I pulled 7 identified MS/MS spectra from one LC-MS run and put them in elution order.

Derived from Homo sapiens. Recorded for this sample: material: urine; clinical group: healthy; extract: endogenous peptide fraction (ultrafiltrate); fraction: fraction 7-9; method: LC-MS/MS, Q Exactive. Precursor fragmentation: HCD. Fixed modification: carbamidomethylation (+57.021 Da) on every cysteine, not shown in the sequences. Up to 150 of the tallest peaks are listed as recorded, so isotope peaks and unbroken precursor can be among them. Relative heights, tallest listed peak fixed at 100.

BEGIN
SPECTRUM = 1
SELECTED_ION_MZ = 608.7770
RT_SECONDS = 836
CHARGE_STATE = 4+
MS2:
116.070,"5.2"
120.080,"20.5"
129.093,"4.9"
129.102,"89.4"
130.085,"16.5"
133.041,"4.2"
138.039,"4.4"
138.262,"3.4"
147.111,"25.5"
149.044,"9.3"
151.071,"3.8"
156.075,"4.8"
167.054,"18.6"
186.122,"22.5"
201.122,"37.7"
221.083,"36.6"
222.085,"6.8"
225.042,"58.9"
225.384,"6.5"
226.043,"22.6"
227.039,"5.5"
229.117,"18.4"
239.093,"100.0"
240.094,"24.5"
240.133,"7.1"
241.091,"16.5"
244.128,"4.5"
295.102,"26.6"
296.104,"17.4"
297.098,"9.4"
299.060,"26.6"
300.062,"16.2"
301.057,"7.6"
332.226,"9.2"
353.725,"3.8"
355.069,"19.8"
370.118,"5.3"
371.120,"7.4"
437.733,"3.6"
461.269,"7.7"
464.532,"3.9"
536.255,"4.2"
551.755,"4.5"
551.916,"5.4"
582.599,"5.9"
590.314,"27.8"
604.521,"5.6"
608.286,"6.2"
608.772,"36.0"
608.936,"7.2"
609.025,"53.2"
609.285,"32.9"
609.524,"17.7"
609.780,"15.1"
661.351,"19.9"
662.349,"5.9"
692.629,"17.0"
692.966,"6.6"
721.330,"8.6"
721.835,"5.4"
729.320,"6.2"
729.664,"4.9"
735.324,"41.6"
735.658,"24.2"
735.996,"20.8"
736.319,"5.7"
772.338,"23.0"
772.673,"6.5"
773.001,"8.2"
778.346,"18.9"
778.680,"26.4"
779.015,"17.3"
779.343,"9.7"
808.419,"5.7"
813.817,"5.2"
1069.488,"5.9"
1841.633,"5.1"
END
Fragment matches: y1 +K at 147.111, y3 +GK at 332.226, y4 +E at 461.269, y5 +E at 590.314, y6 +A at 661.351, y7 +F at 808.419, y9 +TC at 1069.488, y12++ +DKE at 721.330, y17+++ at 692.629, y18+++ +K at 735.324, y19+++ +E at 778.346, b2 +VE at 229.117, y1-H2O at 129.102, y1-NH3 at 130.085, a2 at 201.122, parent-NH3++++ at 604.521, parent++++ at 608.772, imm(F) at 120.080, imm(C(cam)) at 133.041, parent++++ isotope at 609.025, y6 isotope at 662.349, y17+++ isotope at 692.966, y12++ isotope at 721.835, y18+++ isotope at 735.658, y18+++ 2nd isotope at 735.996, y19+++ isotope at 778.680, y19+++ 2nd isotope at 779.015, y19+++ 3rd isotope at 779.343
Peptide: VEKCCKADDKETCFAEEGKK (confidence 99%)
Modified residues: only the fixed ones | Chemical formula: C99H162N28O37S3

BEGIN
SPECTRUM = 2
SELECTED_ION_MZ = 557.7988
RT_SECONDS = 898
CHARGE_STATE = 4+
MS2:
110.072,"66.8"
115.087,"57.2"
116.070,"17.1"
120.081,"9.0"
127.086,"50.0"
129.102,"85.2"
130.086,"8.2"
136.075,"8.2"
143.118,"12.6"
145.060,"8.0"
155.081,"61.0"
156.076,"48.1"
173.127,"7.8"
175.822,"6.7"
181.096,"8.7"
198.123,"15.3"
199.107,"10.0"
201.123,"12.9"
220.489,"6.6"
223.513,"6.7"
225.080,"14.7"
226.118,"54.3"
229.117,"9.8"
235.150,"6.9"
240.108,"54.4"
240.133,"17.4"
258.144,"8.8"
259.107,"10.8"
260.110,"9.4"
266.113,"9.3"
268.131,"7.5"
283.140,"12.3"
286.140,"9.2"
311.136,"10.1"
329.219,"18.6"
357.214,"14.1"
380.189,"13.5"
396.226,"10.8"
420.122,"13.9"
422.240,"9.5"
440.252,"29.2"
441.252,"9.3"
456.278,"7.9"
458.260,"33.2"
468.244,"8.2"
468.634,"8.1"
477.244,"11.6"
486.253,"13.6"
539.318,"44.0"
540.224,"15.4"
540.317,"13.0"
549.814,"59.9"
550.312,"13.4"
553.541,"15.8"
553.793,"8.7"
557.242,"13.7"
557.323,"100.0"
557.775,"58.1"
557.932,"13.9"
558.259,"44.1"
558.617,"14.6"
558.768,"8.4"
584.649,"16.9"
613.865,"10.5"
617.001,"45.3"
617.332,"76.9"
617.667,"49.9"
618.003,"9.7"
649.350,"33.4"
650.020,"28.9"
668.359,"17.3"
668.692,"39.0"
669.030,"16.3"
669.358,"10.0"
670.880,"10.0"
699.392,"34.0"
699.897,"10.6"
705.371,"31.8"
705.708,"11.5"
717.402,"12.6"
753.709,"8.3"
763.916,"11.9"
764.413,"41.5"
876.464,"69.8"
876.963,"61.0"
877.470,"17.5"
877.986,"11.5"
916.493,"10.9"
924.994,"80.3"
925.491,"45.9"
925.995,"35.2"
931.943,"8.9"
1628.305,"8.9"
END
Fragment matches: y1 +P at 116.070, y7 at 717.402, y10++ +PQR at 549.814, y11++ +K at 613.865, y12++ +N at 670.880, y13++ +G at 699.392, y14++ +E at 763.916, y16++ +PQ at 876.464, y16+++ at 584.649, y17++ +P at 924.994, y17+++ at 617.001, y18+++ +P at 649.350, y19+++ +G at 668.359, b2 +PQ at 226.118, b3 +G at 283.140, b4 +P at 380.189, b5 +P at 477.244, y17-NH3++ at 916.493, b3-NH3 at 266.113, a2 at 198.123, parent-NH3++++ at 553.541, y10++ isotope at 550.312, parent-NH3++++ isotope at 553.793, y17+++ isotope at 617.332, y17+++ 2nd isotope at 617.667, y17+++ 3rd isotope at 618.003, y19+++ isotope at 668.692, y19+++ 2nd isotope at 669.030, y13++ isotope at 699.897, y16++ isotope at 876.963, y16++ 2nd isotope at 877.470, y17++ isotope at 925.491, y17++ 2nd isotope at 925.995
Peptide: PQGPPPQEGNKPQRPPPPGRP (confidence 99%)
Modified residues: none | Chemical formula: C98H154N32O28

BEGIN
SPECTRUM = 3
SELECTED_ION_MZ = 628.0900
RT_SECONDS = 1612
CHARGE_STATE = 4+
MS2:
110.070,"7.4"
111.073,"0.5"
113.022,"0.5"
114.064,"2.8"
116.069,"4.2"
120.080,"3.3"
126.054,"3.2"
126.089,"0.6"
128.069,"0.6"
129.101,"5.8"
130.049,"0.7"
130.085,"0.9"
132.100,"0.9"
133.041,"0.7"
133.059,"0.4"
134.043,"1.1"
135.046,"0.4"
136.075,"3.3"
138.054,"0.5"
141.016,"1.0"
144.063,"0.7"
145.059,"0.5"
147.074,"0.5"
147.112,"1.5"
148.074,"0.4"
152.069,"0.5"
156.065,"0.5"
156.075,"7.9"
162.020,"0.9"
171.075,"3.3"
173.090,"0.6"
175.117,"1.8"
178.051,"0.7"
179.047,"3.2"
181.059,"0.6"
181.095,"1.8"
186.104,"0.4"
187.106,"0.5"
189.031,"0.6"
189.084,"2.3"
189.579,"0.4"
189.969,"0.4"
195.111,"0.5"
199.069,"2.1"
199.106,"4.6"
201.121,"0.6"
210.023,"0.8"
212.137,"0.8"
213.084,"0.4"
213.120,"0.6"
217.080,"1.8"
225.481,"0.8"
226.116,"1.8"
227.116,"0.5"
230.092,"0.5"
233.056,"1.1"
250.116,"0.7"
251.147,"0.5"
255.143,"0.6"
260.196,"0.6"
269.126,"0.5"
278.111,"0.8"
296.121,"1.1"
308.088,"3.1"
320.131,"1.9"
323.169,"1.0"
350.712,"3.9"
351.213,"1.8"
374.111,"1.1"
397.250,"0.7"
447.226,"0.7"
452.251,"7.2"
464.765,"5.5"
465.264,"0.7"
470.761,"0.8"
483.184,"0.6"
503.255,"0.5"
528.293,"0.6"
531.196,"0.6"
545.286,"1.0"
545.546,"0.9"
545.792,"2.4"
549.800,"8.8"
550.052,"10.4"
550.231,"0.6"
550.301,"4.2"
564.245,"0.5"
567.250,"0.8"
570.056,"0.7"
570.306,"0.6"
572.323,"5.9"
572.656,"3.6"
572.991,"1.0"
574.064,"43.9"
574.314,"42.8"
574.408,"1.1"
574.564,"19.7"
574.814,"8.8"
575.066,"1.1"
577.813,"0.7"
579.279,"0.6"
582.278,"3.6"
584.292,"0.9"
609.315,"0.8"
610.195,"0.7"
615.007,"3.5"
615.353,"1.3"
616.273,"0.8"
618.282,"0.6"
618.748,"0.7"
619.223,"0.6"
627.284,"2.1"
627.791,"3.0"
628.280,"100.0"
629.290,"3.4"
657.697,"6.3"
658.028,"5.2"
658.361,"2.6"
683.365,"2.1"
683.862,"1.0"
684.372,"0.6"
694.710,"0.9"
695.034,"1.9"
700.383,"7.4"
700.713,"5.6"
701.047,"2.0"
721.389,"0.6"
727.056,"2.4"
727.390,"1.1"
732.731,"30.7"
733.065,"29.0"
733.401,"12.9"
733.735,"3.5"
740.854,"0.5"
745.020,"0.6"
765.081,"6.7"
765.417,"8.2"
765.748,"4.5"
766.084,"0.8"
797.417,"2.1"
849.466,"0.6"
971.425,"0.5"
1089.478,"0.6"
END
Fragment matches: y1 +R at 175.117, y6++ at 350.712, y8++ +VE at 464.765, y10++ +PE at 577.813, y15+++ at 572.323, y16+++ +Q at 615.007, y17+++ +Q at 657.697, y18+++ +Q at 700.383, y19+++ +P at 732.731, y19++++ at 549.800, y20+++ +P at 765.081, y20++++ at 574.064, b2 +ES at 217.080, y15-NH3++ at 849.466, b2-H2O at 199.069, b3-H2O at 296.121, a2 at 189.084, PPQ internal at 323.169, PPR internal at 351.213, PPQQQ internal at 579.279, y8++ isotope at 465.264, y19++++ isotope at 550.052, y19++++ 2nd isotope at 550.301, y15+++ isotope at 572.656, y15+++ 2nd isotope at 572.991, y20++++ isotope at 574.314, y20++++ 2nd isotope at 574.564, y20++++ 3rd isotope at 574.814, y17+++ isotope at 658.028, y17+++ 2nd isotope at 658.361, y18+++ isotope at 700.713, y18+++ 2nd isotope at 701.047, y19+++ isotope at 733.065, y19+++ 2nd isotope at 733.401, y19+++ 3rd isotope at 733.735, y20+++ isotope at 765.417, y20+++ 2nd isotope at 765.748, y20+++ 3rd isotope at 766.084
Peptide: ESPPQQQPPRLPPEVEAGQRLR (confidence 90%)
Modified residues: none | Chemical formula: C108H177N35O34

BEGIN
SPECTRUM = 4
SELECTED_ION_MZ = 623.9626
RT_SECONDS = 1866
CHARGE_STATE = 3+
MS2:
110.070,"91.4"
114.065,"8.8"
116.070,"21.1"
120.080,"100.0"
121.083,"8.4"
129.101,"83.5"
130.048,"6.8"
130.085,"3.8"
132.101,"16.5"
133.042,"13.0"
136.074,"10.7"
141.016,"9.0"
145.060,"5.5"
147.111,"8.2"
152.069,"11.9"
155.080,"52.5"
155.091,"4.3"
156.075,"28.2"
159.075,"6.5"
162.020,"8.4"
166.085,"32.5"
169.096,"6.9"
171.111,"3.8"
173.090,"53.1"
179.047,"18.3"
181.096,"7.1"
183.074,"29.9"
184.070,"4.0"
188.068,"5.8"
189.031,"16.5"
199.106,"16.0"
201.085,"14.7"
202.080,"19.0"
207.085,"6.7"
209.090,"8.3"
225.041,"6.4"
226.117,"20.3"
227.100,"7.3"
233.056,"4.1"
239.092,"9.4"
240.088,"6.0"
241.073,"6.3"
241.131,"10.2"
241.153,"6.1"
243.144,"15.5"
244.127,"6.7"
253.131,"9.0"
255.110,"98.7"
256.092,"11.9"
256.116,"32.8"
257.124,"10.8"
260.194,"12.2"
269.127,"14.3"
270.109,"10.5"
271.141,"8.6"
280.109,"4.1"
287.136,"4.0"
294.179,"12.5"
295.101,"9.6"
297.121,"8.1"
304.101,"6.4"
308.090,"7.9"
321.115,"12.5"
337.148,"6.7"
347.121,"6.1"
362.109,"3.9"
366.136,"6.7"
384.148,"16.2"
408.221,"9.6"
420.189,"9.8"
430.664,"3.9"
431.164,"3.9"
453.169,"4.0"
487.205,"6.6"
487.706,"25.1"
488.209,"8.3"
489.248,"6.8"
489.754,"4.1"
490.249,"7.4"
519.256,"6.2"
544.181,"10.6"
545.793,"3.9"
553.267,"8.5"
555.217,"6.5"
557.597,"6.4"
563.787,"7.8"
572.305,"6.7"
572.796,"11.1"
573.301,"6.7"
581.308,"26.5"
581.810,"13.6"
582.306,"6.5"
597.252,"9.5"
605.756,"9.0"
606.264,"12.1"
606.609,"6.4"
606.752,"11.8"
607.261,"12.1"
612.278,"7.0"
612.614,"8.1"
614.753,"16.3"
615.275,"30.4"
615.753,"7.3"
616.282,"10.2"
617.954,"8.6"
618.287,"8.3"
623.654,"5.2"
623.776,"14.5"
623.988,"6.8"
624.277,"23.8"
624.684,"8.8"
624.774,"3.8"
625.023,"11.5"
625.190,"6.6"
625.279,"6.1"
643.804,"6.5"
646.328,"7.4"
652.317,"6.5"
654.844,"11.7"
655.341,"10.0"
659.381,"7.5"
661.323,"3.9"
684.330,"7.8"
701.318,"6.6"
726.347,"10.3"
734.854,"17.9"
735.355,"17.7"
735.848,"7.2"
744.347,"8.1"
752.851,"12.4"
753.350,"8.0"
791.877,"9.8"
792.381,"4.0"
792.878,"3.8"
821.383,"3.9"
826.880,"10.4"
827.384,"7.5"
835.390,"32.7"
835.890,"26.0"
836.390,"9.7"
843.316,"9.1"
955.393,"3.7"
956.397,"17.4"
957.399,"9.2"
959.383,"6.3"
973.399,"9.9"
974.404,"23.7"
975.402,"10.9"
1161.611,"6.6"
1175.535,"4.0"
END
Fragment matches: y1 +F at 166.085, y2 +K at 294.179, y3 +N at 408.221, y5 +FE at 684.330, y6 +H at 821.383, y7++ +R at 489.248, y8++ +I at 545.793, y9 +A at 1161.611, y9++ at 581.308, y10++ +F at 654.844, y11++ +C at 734.854, y12++ +N at 791.877, y13++ +S at 835.390, b2 +EA at 201.085, y4-H2O at 519.256, y9-H2O++ at 572.305, y9-NH3++ at 572.796, y10-NH3++ at 646.328, y11-NH3++ at 726.347, y13-NH3++ at 826.880, b2-H2O at 183.074, b3-H2O at 270.109, b4-H2O at 384.148, b5-H2O at 544.181, a2 at 173.090, parent-H2O+++ at 617.954, SNC internal at 362.109, imm(H) at 110.070, imm(F) at 120.080, imm(C(cam)) at 133.042, imm(F) isotope at 121.083, y7++ isotope at 489.754, y9-NH3++ isotope at 573.301, y9++ isotope at 581.810, parent-H2O+++ isotope at 618.287, y10++ isotope at 655.341, y11++ isotope at 735.355, y12++ isotope at 792.381, y12++ 2nd isotope at 792.878, y13-NH3++ isotope at 827.384, y13++ isotope at 835.890, y13++ 2nd isotope at 836.390
Peptide: EASNCFAIRHFENKF (confidence 99%)
Modified residues: only the fixed ones | Chemical formula: C83H120N24O24S

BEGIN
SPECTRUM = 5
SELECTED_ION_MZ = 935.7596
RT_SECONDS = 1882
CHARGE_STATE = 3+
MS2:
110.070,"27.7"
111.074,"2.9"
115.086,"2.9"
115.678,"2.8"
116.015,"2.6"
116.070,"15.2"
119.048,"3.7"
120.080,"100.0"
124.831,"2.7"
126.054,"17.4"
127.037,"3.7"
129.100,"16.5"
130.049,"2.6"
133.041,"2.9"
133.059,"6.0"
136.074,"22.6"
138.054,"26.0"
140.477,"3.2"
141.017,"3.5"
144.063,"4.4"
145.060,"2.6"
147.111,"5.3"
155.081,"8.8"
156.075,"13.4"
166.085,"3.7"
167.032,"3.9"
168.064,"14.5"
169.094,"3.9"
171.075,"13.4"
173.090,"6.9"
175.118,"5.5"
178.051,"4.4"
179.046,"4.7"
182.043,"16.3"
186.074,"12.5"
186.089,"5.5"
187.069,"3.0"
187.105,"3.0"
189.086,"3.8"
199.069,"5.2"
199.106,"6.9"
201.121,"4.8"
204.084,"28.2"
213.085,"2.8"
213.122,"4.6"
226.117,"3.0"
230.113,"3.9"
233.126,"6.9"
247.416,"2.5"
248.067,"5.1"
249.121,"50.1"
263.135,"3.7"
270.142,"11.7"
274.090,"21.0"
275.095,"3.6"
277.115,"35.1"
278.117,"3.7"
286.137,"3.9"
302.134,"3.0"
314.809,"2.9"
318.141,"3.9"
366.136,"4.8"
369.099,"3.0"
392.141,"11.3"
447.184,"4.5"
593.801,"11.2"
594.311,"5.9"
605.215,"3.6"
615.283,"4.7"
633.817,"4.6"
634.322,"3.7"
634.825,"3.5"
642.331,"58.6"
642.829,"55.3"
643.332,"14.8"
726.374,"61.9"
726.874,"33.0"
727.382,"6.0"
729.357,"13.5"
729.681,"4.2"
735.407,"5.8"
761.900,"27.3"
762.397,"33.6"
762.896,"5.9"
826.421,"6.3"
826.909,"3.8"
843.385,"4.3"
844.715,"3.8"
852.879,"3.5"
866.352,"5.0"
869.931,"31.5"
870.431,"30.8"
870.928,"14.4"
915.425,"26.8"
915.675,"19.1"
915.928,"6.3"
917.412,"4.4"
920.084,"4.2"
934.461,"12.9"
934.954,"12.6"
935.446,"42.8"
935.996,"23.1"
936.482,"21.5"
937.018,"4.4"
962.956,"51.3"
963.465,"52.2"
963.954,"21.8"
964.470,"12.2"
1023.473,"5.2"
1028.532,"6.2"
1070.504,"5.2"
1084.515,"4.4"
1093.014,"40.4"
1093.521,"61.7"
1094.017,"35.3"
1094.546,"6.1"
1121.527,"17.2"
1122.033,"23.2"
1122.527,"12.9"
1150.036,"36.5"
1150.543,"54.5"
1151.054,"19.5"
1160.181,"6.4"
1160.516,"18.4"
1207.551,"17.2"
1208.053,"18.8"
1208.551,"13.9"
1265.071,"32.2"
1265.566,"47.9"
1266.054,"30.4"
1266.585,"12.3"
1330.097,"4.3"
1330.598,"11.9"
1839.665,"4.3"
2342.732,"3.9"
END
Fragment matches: y1 +R at 175.118, y10++ at 593.801, y11++ +P at 642.331, y13++ +PA at 726.374, y14++ +A at 761.900, y15++ +E at 826.421, y16++ +S at 869.931, y18++ +GE at 962.956, y20++ +PY at 1093.014, y21++ +G at 1121.527, y22++ +G at 1150.036, y23++ +D at 1207.551, y24++ +D at 1265.071, b2 +FE at 277.115, b3 +D at 392.141, y11-NH3++ at 633.817, y20-NH3++ at 1084.515, a2 at 249.121, GP internal at 155.081, AP internal at 169.094, GE internal at 187.069, GPY internal at 318.141, PYGE internal at 447.184, imm(F) at 120.080, imm(Y) at 136.074, b2 isotope at 278.117, y11-NH3++ isotope at 634.322, y11-NH3++ 2nd isotope at 634.825, y11++ isotope at 642.829, y11++ 2nd isotope at 643.332, y13++ isotope at 726.874, y13++ 2nd isotope at 727.382, y14++ isotope at 762.397, y14++ 2nd isotope at 762.896, y16++ isotope at 870.431, y16++ 2nd isotope at 870.928, y18++ isotope at 963.465, y20++ isotope at 1093.521, y20++ 2nd isotope at 1094.017, y21++ isotope at 1122.033, y21++ 2nd isotope at 1122.527, y22++ isotope at 1150.543, y22++ 2nd isotope at 1151.054, y23++ isotope at 1208.053, y23++ 2nd isotope at 1208.551, y24++ isotope at 1265.566
Peptide: FEDDGGPYGESEAPAPPGPGTRWPYR (confidence 99%)
Modified residues: none | Chemical formula: C126H173N33O41

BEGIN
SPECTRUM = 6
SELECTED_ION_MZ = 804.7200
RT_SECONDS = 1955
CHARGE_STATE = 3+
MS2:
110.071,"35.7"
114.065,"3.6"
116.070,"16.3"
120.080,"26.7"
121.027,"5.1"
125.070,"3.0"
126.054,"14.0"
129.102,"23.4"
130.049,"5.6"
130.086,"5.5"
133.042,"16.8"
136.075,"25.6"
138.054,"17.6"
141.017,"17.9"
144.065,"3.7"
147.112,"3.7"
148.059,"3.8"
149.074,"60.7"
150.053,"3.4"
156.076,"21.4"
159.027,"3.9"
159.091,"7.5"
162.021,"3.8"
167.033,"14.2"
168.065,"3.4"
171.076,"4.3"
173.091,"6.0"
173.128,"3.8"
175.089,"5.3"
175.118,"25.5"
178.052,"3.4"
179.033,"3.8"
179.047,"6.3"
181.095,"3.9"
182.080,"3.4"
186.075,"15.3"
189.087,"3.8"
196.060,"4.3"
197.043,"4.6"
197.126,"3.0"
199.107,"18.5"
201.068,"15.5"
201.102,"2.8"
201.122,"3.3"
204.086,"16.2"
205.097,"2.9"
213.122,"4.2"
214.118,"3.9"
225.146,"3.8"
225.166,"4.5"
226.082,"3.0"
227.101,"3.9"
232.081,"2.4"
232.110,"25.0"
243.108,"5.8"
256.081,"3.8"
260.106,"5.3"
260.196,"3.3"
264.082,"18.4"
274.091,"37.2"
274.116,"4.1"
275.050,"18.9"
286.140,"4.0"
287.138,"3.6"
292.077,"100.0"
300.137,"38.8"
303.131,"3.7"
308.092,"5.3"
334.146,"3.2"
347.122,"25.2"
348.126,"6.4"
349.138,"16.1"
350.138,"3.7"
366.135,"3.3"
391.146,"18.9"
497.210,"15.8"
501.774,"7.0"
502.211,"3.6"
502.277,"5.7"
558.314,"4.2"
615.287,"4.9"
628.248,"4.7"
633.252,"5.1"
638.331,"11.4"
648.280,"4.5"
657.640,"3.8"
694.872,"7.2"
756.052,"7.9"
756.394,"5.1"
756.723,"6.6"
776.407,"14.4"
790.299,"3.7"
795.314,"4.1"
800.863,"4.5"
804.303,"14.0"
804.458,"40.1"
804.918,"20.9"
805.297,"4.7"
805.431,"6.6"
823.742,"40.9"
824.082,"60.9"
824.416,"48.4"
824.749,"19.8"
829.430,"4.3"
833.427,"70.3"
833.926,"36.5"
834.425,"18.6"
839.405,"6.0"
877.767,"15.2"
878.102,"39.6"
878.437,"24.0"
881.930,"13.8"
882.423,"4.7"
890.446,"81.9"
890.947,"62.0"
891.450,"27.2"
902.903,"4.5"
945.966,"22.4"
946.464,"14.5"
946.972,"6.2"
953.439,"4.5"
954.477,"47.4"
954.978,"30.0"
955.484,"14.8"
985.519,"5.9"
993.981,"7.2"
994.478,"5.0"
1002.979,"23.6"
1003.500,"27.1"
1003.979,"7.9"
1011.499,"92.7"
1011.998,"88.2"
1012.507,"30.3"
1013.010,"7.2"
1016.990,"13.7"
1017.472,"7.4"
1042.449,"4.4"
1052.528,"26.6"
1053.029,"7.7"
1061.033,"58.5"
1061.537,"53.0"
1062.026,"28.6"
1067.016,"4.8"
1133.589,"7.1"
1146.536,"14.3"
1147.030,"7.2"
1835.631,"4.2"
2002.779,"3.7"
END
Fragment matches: y1 +R at 175.118, y8++ at 501.774, y9++ +I at 558.314, y10++ +C at 638.331, y11++ +L at 694.872, y12++ +Y at 776.407, y14++ +GG at 833.427, y15++ +N at 890.446, y16++ +Q at 954.477, y17++ +N at 1011.499, y18++ +V at 1061.033, b2 +MC at 292.077, b3 +V at 391.146, b5 +NQ at 633.252, y8-NH3 at 985.519, y15-NH3++ at 881.930, y16-NH3++ at 945.966, y17-NH3++ at 1002.979, y18-NH3++ at 1052.528, a2 at 264.082, PV internal at 197.126, VN internal at 214.118, CV-CO internal at 232.110, NQ internal at 243.108, CV internal at 260.106, imm(C(cam)) at 133.042, imm(Y) at 136.075, y8++ isotope at 502.277, y14++ isotope at 833.926, y14++ 2nd isotope at 834.425, y15++ isotope at 890.947, y15++ 2nd isotope at 891.450, y16-NH3++ isotope at 946.464, y16-NH3++ 2nd isotope at 946.972, y16++ isotope at 954.978, y16++ 2nd isotope at 955.484, y17++ isotope at 1011.998, y17++ 2nd isotope at 1012.507, y17++ 3rd isotope at 1013.010, y18-NH3++ isotope at 1053.029, y18++ isotope at 1061.537
Peptide: MCVNQNGGYLCIPRTNPVYR (confidence 99%)
Modified residues: only the fixed ones | Chemical formula: C102H162N32O30S3

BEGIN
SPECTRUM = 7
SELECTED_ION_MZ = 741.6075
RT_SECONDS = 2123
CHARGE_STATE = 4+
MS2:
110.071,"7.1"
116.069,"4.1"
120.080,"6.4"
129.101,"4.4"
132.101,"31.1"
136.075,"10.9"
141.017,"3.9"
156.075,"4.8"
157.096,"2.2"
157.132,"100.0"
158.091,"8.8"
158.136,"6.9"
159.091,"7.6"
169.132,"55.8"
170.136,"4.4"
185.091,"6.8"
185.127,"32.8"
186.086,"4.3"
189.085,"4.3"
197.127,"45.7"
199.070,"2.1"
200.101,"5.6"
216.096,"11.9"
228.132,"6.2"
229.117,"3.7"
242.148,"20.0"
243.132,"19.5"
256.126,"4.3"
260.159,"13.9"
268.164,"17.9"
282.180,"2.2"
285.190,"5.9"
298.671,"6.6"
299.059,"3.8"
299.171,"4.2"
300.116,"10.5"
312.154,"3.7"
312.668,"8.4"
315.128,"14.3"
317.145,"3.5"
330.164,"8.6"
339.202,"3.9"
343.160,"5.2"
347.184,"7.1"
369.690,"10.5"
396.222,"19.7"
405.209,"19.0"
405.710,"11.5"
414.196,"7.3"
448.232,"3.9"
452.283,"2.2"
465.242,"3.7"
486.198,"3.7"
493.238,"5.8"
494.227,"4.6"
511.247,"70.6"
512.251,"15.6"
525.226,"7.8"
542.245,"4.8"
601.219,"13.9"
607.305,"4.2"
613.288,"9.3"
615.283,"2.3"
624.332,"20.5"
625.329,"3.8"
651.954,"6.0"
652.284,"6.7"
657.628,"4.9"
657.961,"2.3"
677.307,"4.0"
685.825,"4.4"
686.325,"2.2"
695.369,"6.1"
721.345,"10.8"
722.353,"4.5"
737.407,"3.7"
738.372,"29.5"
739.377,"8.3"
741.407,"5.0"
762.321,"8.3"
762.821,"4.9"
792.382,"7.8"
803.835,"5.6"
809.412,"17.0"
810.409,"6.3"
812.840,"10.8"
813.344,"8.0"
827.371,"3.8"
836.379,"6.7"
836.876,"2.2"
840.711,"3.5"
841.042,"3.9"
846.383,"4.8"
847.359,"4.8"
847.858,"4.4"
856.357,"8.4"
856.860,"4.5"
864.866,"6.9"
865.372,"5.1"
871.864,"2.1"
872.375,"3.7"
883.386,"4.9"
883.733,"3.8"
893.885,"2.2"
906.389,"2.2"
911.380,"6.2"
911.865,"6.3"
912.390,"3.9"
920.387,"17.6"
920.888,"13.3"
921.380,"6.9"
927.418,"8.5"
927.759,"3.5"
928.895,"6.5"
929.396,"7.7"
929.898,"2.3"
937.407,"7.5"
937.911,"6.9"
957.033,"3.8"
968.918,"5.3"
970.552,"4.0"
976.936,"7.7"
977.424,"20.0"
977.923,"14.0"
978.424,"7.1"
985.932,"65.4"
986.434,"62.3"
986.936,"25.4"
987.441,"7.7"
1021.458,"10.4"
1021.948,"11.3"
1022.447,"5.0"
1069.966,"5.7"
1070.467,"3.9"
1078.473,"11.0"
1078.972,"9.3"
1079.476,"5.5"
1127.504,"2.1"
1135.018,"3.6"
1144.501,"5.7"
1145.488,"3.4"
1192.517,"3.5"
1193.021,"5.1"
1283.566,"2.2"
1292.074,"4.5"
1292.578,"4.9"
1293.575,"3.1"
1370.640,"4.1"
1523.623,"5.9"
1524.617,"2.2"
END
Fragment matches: y1 +L at 132.101, y2 +Q at 260.159, y4 +TS at 448.232, y7 +SYE at 827.371, y10 +GKD at 1127.504, y12 +SR at 1370.640, y12++ at 685.825, y14++ +WD at 836.379, y15++ +D at 893.885, y16++ +S at 937.407, y17++ +P at 985.932, y17+++ at 657.628, y18++ +A at 1021.458, y19++ +N at 1078.473, y20++ +L at 1135.018, y21++ +D at 1192.517, y23++ +AQ at 1292.074, b2 +AI at 185.127, b3 +P at 282.180, b5 +VA at 452.283, b7 +QD at 695.369, y2-H2O at 242.148, y2-NH3 at 243.132, y3-NH3 at 330.164, y12-NH3++ at 677.307, y16-NH3++ at 928.895, y17-H2O++ at 976.936, y17-NH3++ at 977.424, y19-NH3++ at 1069.966, y23-NH3++ at 1283.566, a2 at 157.132, APS internal at 256.126, PVA internal at 268.164, VAQ internal at 299.171, PSD internal at 300.116, AQD internal at 315.128, TSQ internal at 317.145, DLN internal at 343.160, PVAQ internal at 396.222, VAQD internal at 414.196, PSDW internal at 486.198, PVAQD internal at 511.247, PSDWD internal at 601.219, PVAQDL internal at 624.332, imm(Y) at 136.075, imm(W) at 159.091, a2 isotope at 158.136, PVAQD internal isotope at 512.251, PVAQDL internal isotope at 625.329, y17+++ isotope at 657.961, y12++ isotope at 686.325, y14++ isotope at 836.876, y16-NH3++ isotope at 929.396, y16-NH3++ 2nd isotope at 929.898, y16++ isotope at 937.911, y17-NH3++ isotope at 977.923, y17-NH3++ 2nd isotope at 978.424, y17++ isotope at 986.434, y17++ 2nd isotope at 986.936, y17++ 3rd isotope at 987.441, y19-NH3++ isotope at 1070.467, y19++ isotope at 1078.972, y19++ 2nd isotope at 1079.476, y21++ isotope at 1193.021, y23++ isotope at 1292.578
Peptide: AIPVAQDLNAPSDWDSRGKDSYETSQL (confidence 99%)
Modified residues: none | Chemical formula: C127H195N35O47